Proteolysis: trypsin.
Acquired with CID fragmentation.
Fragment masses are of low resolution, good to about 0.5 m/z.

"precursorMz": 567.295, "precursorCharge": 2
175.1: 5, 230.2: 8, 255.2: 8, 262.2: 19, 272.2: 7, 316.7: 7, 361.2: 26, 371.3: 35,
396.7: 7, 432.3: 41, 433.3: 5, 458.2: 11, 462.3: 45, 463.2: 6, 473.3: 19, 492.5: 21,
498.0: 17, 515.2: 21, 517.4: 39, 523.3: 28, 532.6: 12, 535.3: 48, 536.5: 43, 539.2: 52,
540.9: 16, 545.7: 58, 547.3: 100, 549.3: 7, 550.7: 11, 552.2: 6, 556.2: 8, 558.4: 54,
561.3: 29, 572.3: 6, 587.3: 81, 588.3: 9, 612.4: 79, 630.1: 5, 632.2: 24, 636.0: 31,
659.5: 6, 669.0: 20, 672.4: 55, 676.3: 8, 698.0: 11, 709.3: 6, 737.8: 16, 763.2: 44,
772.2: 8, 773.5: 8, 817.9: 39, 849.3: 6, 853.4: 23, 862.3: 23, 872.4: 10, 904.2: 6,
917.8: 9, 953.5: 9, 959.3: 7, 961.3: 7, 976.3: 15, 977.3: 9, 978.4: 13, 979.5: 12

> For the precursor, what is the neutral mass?
Take the m/z, subtract 1.00728, multiply what remains by 2, and you get 1132.575 Da.

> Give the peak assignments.
175.1 (y1), 255.2 (y2-NH3), 272.2 (y2), 361.2 (b1), 371.3 (y3), 432.3 (b2), 433.3 (b2 isotope), 547.3 (b3), 558.4 (parent-H2O++), 587.3 (y5), 588.3 (y5 isotope), 763.2 (b5), 773.5 (y7), 862.3 (b6), 959.3 (b7)

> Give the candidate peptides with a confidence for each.
[+229.1629]-MADSEVPR, probability 95%

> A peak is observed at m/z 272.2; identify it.
The m/z 272.2 peak is y2, meaning the last 2 residues (PR), charge 1+.

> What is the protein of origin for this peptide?
Symplekin (Sympk, Q80X82), residues 198 to 205.

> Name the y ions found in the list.
y1, y2, y3, y5 and y7.

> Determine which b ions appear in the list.
b1, b2, b3, b5, b6 and b7.